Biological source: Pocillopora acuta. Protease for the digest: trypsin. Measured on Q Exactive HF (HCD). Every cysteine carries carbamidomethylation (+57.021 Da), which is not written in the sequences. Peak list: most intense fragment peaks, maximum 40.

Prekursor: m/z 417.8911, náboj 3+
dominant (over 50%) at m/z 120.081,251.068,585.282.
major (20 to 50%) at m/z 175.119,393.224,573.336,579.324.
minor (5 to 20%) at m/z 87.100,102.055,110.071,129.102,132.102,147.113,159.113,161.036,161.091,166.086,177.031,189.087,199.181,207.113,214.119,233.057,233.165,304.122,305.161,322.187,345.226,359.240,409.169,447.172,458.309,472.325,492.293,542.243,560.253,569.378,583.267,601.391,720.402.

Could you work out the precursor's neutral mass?
The expression (m/z − 1.00728) × 3 evaluates to 1250.651 Da.

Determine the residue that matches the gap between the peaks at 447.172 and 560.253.
That is a gap of 113.081, so it matches leucine or isoleucine (L/I) (residue mass 113.084).

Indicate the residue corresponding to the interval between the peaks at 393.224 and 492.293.
Observed difference: 99.069. Matching residue: valine (V). Residue mass: 99.068.

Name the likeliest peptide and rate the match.
TSEELLSVAFR (0.99)

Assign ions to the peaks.
102.06 = immonium E; 120.08 = immonium F; 161.09 = a2; 175.12 = y1; 189.09 = b2; 305.16 = y2-NH3; 322.19 = y2; 393.22 = y3; 447.17 = b4; 492.29 = y4; 542.24 = b5-H2O; 560.25 = b5; 579.32 = y5

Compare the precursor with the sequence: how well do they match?
Calculated m/z 417.8908 implies an error of +0.6 ppm.